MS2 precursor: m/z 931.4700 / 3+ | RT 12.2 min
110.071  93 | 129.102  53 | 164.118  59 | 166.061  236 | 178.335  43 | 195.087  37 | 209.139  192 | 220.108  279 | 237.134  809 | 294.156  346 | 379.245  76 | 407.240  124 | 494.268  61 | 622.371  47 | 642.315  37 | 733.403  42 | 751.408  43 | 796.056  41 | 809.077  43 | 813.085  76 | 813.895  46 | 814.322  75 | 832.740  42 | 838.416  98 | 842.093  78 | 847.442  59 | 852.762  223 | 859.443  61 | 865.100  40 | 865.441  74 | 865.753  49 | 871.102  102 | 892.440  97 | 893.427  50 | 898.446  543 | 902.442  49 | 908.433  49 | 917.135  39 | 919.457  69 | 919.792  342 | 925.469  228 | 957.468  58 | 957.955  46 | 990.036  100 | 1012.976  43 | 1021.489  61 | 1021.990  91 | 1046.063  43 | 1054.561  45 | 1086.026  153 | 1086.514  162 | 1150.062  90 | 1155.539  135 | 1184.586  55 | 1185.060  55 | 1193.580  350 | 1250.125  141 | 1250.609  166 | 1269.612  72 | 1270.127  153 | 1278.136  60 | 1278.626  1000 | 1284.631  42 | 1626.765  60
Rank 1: VHGLSKEQTSVSGAQKGRKQ(deam)GGSQSSY [75%] or VHGLSKEQTSVSGAQKGRKQGGSQ(deam)SSY [10%]
Protein match: Semenogelin-1 (SEMG1, P04279)
Protein positions: 168-194
Measured neutral mass: 2791.388 Da
Peak identities, taking the likeliest candidate:
110.071  93 Imm-H | 129.102  53 none | 164.118  59 none | 166.061  236 none | 178.335  43 none | 195.087  37 internal HG | 209.139  192 a2 | 220.108  279 none | 237.134  809 b2 | 294.156  346 b3 | 379.245  76 a4 | 407.240  124 b4 | 494.268  61 b5 | 622.371  47 b6 | 642.315  37 y12 2+ | 733.403  42 b7-H2O | 751.408  43 b7 | 796.056  41 none | 809.077  43 none | 813.085  76 none | 813.895  46 y16 2+ | 814.322  75 y8 | 832.740  42 none | 838.416  98 none | 842.093  78 none | 847.442  59 none | 852.762  223 y25 3+ | 859.443  61 none | 865.100  40 none | 865.441  74 none | 865.753  49 none | 871.102  102 none | 892.440  97 none | 893.427  50 none | 898.446  543 y26 3+ | 902.442  49 none | 908.433  49 none | 917.135  39 none | 919.457  69 none | 919.792  342 none | 925.469  228 parent-H2O 3+ | 957.468  58 y19 2+ | 957.955  46 none | 990.036  100 b19 2+ | 1012.976  43 y20-NH3 2+ | 1021.489  61 y20 2+ | 1021.990  91 y20 2+ M+1 | 1046.063  43 b20-NH3 2+ | 1054.561  45 b20 2+ | 1086.026  153 y21 2+ | 1086.514  162 none | 1150.062  90 y22 2+ | 1155.539  135 y11 | 1184.586  55 y23-H2O 2+ | 1185.060  55 y23-NH3 2+ | 1193.580  350 y23 2+ | 1250.125  141 y24 2+ | 1250.609  166 none | 1269.612  72 y25-H2O 2+ | 1270.127  153 y25-NH3 2+ | 1278.136  60 none | 1278.626  1000 y25 2+ | 1284.631  42 none | 1626.765  60 y16

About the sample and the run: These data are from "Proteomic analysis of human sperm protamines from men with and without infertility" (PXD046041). The specimen is from Homo sapiens. The study assesses protamine isoforms and post-translational modifications in human sperm to find how they differ in infertile men with reduced sperm motility or low sperm count. Sperm from fertile normozoospermic men, infertile asthenozoospermic men and infertile oligoasthenoteratozoospermic men were analysed by top-down and bottom-up LC-MS. These bottom-up runs digest gel-isolated protamine bands with trypsin, chymotrypsin or elastase. The sample: material: sperm; extract: acid-extracted protamines, gel bands of protamine 1 and 2. The enzyme used for digestion was chymotrypsin. The mass spectrometer was Orbitrap Fusion Lumos.